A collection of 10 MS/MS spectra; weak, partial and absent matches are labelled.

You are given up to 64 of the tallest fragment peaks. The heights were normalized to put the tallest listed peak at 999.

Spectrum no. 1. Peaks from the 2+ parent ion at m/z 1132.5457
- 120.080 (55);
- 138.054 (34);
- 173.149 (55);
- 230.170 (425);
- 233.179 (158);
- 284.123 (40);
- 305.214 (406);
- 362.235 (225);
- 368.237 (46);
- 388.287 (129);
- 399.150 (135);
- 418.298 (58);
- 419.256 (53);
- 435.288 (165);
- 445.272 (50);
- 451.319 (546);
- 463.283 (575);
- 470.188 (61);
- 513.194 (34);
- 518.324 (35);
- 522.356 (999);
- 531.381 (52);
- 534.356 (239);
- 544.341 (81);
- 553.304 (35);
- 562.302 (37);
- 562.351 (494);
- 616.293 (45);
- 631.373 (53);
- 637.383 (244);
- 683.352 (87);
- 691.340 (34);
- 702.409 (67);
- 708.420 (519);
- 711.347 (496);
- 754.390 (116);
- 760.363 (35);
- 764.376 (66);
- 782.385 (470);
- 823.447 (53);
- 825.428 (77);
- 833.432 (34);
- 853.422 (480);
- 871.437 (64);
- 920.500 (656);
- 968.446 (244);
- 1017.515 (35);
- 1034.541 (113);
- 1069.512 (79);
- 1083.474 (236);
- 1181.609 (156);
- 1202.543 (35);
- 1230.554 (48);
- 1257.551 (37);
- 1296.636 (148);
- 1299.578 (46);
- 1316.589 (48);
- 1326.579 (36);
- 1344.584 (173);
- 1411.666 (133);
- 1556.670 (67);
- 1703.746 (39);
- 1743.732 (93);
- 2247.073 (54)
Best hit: [+304.2071]-GTVC[+45.9877]AAN[+0.9840]DFNPDADAK[+304.2071]
Estimated confidence: 90%
Marked peaks:
mz,ion
522.356,y2
920.500,y6
463.283,b2
451.319,y1
708.420,y4
711.347,b4
562.351,b3
853.422,b6
782.385,b5
305.214,intact tag
968.446,b7
637.383,y3
534.356,a3
1083.474,b8
362.235,b1
1344.584,b10
435.288,a2
1181.609,y8
1296.636,y9
399.150,PDAD internal
1411.666,y10
754.390,a5
1034.541,y7
683.352,a4
544.341,b3-18
825.428,a6
1556.670,b12
764.376,b5-18
470.188,PDADA internal
120.080,Imm-F
823.447,y5
445.272,b2-18
1316.589,a10
1230.554,b9
284.123,PDA internal
1326.579,b10-18
1017.515,y7-17
1202.543,a9

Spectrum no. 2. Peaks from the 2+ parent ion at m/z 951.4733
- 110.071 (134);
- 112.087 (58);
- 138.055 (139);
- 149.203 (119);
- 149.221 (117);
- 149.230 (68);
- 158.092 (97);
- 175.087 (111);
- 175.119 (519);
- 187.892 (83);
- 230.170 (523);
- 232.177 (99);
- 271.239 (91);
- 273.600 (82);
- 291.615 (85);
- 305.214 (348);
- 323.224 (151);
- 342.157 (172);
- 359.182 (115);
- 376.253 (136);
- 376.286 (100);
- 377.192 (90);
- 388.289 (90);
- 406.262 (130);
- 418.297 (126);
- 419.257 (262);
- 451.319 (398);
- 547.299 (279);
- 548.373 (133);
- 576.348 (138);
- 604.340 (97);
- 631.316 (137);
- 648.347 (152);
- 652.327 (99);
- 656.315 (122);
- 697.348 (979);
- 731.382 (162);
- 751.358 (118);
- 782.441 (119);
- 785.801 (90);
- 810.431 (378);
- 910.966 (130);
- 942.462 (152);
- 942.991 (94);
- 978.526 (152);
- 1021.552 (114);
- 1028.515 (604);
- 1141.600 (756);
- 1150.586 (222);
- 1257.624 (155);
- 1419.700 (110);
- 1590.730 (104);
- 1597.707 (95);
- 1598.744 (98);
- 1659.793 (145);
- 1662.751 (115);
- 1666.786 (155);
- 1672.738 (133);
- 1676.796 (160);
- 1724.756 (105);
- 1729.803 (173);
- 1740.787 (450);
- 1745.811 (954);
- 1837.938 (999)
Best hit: (tmtpro)-NYDIPAEM(ox)TGLW(ox)R
Estimated confidence: 90%
Marked peaks:
mz,ion
697.348,b3
1141.600,y10-64
1028.515,y9-64
175.119,y1
810.431,b4
305.214,intact tag
547.299,y4
419.257,b1
731.382,y6-64
942.462,p-18^2
978.526,b6
648.347,y5
631.316,y5-17
782.441,a4
359.182,y2-18
1419.700,y12-64
158.092,y1-17
377.192,y2
112.087,Imm-R-17

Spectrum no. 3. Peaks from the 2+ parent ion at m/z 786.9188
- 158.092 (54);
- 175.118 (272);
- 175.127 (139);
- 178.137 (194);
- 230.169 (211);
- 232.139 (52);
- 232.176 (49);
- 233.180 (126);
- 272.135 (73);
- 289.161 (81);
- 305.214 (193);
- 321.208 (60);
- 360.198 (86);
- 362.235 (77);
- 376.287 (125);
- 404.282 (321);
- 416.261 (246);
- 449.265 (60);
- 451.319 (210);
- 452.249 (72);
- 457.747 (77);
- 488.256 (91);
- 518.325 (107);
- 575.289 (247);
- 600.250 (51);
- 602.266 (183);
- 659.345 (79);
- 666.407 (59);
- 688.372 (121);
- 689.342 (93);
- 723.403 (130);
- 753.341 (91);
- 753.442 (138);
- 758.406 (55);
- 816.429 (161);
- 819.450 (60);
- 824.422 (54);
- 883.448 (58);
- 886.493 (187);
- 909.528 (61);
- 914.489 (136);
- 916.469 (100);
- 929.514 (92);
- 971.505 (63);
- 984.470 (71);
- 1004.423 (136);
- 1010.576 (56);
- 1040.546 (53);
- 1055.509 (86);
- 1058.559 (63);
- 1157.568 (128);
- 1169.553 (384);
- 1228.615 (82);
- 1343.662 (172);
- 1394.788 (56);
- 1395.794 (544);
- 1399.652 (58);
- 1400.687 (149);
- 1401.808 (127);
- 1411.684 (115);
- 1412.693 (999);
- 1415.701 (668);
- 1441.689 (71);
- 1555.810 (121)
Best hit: (tmtpro)-VNAD(-h2o)EVGGEALGR
Estimated confidence: 55%
Not ruled out: (tmtpro)-VNADE(-h2o)VGGEALGR, 35%
Marked peaks for the leading candidate:
mz,ion
1169.553,y12
404.282,b1
175.118,y1
416.261,y4
305.214,intact tag
886.493,a6
914.489,b6
1157.568,b9
376.287,a1
518.325,b2
1055.509,y11
1228.615,b10
659.345,y7
984.470,y10
971.505,b7
758.406,y8
158.092,y1-17
232.139,y2

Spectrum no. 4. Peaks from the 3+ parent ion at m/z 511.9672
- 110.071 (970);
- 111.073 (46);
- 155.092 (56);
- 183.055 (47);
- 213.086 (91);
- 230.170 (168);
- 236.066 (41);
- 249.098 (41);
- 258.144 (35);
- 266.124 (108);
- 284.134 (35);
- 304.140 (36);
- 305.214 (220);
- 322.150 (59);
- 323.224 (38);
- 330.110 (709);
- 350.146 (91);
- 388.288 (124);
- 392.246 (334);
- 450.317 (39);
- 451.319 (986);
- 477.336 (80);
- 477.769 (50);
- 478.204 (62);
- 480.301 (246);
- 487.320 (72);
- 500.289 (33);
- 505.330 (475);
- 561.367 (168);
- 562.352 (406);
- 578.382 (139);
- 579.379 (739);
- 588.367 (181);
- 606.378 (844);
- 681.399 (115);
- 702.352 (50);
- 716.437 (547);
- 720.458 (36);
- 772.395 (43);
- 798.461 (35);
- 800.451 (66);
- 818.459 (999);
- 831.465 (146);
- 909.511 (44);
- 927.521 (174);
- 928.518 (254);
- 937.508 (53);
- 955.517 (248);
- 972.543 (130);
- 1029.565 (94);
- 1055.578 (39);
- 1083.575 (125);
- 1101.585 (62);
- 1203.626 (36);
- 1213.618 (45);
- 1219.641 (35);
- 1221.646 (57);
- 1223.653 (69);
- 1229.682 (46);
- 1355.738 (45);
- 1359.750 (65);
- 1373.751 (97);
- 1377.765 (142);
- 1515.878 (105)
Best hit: (tmtpro)-SLTPN(deam)HQK(tmtpro)
Estimated confidence: 99%
Marked peaks:
mz,ion
818.459,b5
451.319,y1
110.071,Imm-H
606.378,b3
579.379,y2
716.437,y3
505.330,b2
562.352,y2-17
392.246,b1
928.518,y5
955.517,b6
305.214,intact tag
588.367,b3-18
927.521,a6
561.367,y2-18
831.465,y4
578.382,a3
1083.575,b7
266.124,HQ internal
1029.565,y6
213.086,PN(deam) internal
350.146,PN(deam)H internal
477.336,a2
487.320,b2-18
800.451,b5-18
478.204,PN(deam)HQ internal
937.508,b6-18
111.073,Imm-H M+1
1055.578,a7

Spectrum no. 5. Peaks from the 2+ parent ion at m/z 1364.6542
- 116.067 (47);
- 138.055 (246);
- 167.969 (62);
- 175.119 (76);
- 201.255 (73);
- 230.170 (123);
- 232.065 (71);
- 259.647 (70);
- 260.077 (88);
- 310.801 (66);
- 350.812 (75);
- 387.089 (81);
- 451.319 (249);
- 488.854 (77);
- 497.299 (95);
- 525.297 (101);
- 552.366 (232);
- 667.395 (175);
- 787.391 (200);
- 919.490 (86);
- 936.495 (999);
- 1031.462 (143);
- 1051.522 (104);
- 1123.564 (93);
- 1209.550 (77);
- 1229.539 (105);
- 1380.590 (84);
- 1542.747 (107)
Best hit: (tmtpro)-GYFDEDM(ox)NSILADPGDDTK(tmtpro) via the M+1 peak
Estimated confidence: 90%
Marked peaks:
mz,ion
936.495,y6
451.319,y1
552.366,y2
787.391,b4
667.395,y3
1031.462,b6
1051.522,y7
525.297,b2
497.299,a2

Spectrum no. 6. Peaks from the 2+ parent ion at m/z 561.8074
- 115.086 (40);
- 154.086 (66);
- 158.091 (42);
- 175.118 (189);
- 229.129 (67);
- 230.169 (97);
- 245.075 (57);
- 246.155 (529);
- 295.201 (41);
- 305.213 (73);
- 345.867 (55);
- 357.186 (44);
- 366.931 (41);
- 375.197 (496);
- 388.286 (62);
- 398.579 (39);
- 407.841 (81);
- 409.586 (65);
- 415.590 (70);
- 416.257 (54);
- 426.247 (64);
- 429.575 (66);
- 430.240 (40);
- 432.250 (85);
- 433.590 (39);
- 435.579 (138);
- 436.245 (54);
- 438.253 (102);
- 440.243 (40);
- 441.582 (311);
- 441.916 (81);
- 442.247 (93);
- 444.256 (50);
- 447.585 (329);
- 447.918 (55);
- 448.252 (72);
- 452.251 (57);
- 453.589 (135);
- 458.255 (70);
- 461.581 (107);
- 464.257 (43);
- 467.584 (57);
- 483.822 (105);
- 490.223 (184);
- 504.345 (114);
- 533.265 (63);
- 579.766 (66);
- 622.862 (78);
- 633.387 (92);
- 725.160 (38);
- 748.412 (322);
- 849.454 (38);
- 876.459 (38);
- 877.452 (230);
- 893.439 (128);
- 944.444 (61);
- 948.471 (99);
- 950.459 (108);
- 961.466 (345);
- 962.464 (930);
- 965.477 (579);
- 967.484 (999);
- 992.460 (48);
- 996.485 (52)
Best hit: K(tmtpro)AEDEAR
Estimated confidence: 45%
Not ruled out: (tmtpro)-KAEDEAR, 15%
Marked peaks for the leading candidate:
mz,ion
246.155,y2
375.197,y3
748.412,b4
877.452,b5
175.118,y1
490.223,y4
504.345,b2
633.387,b3
305.213,intact tag
229.129,y2-17
357.186,y3-18
158.091,y1-17
849.454,a5

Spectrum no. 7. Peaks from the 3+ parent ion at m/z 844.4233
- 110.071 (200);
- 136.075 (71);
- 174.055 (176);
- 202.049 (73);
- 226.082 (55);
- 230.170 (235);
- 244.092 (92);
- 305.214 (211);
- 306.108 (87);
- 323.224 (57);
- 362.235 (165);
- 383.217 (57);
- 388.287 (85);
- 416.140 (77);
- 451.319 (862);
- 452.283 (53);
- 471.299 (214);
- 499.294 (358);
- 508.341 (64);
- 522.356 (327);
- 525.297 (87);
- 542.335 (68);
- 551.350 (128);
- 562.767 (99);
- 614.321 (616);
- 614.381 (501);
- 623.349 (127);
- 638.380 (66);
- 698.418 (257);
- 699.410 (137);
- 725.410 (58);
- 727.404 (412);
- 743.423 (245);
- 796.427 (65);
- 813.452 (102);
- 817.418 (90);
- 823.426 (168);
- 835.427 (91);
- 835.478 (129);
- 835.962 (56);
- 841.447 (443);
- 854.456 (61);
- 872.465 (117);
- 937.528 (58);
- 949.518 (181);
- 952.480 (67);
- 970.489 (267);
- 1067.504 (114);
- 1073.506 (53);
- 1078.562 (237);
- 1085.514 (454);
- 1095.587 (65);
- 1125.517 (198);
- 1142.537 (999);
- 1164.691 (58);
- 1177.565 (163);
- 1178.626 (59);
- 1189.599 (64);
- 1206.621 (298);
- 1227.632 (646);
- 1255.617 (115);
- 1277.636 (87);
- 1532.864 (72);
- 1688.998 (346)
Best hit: (tmtpro)-GHDLNEDGLVSW(diox)EEYK(tmtpro)
Estimated confidence: 90%
Marked peaks:
mz,ion
1142.537,b8
451.319,y1
1227.632,a9
614.321,b3
614.381,y2
1085.514,b7
841.447,b5
727.404,b4
499.294,b2
970.489,b6
743.423,y3
471.299,a2
305.214,intact tag
110.071,Imm-H
1125.517,b8-17
362.235,b1
1177.565,y6
699.410,a4
872.465,y4
1255.617,b9
1067.504,b7-18
813.452,a5
562.767,b8-18^2
244.092,NE internal
306.108,SW(diox) internal
416.140,NEDG internal
136.075,Imm-Y
952.480,b6-18
854.456,y4-18
725.410,y3-18
226.082,NE-18 internal
1073.506,y5-17

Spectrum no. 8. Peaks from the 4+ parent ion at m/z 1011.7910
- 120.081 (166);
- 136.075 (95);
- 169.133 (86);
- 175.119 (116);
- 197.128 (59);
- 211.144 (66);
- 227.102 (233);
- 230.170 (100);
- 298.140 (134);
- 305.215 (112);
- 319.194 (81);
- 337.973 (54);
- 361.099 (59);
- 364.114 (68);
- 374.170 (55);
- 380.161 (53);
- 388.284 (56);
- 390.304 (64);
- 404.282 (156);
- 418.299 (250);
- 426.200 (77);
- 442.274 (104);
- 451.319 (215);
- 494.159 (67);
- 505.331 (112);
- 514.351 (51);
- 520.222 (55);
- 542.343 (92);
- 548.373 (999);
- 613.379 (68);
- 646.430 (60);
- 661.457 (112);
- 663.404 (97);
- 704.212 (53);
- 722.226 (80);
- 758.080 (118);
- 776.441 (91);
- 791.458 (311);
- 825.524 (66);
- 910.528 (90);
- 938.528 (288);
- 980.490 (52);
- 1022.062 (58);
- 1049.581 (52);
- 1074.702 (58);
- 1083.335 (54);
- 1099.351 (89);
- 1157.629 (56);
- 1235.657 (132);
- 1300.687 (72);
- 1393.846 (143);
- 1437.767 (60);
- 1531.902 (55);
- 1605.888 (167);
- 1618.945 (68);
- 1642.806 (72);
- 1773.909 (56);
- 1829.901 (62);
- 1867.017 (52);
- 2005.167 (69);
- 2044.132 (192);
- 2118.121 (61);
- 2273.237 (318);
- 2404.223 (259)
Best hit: [+304.2071]-VTGTQFPEAPLPVPC[+45.9877]NPNDVSHGYVTVK[+304.2071]PGIR
Estimated confidence: 90%
Marked peaks:
mz,ion
791.458,b5
938.528,b6
120.081,Imm-F
404.282,b1
1393.846,y10
298.140,PEA internal
1235.657,b9
175.119,y1
305.215,intact tag
505.331,b2
442.274,y4
663.404,b4
136.075,Imm-Y
910.528,a6
426.200,PNDV internal
361.099,PC[+45.9877]N internal
1074.702,y7
1022.062,y16^2
374.170,FPE internal

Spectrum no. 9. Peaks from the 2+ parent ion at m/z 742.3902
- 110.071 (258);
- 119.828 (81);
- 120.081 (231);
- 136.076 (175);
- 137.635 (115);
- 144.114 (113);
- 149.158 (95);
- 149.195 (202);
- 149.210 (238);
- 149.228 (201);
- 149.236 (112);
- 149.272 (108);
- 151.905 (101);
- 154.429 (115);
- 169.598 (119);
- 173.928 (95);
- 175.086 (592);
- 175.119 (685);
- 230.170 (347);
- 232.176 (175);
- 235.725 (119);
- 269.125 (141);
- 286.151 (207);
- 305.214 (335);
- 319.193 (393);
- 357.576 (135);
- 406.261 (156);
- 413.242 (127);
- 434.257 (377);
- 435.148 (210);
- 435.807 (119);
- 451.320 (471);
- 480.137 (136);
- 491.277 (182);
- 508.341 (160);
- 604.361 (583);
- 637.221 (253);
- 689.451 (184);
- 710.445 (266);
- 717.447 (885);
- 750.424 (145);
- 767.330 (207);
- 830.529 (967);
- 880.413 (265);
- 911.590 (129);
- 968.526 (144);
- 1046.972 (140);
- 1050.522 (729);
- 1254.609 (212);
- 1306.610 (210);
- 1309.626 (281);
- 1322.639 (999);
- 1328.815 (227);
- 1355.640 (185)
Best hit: [+304.2071]-EGLLLW[+15.9949]C[+45.9877]QR
Estimated confidence: 40%
Marked peaks:
mz,ion
830.529,b5
717.447,b4
1050.522,y8
175.119,y1
604.361,b3
434.257,b1
305.214,intact tag
880.413,y6
637.221,y4-17
435.148,y3-17
286.151,y2-17
767.330,y5
689.451,a4
491.277,b2
406.261,a1
480.137,W[+15.9949]C[+45.9877]Q internal

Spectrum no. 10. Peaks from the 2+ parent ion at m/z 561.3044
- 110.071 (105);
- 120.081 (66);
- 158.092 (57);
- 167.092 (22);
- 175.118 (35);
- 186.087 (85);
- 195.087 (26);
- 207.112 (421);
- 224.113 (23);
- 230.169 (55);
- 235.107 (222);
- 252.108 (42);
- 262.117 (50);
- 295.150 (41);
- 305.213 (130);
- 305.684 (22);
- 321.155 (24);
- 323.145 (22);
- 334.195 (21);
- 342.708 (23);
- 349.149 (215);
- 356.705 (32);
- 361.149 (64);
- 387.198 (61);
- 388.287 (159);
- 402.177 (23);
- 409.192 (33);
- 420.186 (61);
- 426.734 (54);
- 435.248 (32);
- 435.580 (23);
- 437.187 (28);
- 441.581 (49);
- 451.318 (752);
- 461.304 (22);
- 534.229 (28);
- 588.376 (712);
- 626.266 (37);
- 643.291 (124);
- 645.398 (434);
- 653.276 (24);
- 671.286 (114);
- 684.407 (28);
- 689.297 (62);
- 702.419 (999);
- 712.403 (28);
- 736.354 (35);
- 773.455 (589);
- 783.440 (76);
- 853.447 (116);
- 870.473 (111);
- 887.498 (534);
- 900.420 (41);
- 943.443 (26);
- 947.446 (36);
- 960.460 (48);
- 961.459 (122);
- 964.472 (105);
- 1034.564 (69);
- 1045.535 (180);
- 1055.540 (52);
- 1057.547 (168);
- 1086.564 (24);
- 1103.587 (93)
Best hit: SFNAGGHK(tmtpro)
Estimated confidence: 99%
Marked peaks:
mz,ion
702.419,y4
451.318,y1
588.376,y2
773.455,y5
887.498,y6
645.398,y3
207.112,a2
235.107,b2
349.149,b3
305.213,intact tag
643.291,a7
671.286,b7
870.473,y6-17
110.071,Imm-H
186.087,NA internal
1034.564,y7
120.081,Imm-F
420.186,b4
158.092,NA-28 internal
262.117,FN internal
252.108,GGH internal
684.407,y4-18
534.229,b6
195.087,GH internal
653.276,b7-18
321.155,a3
402.177,b4-18
167.092,GH-28 internal
323.145,AGGH internal

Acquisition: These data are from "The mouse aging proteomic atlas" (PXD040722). Organism: Mus musculus. Protease for the digest: trypsin. Spectra were acquired on Orbitrap Fusion Lumos.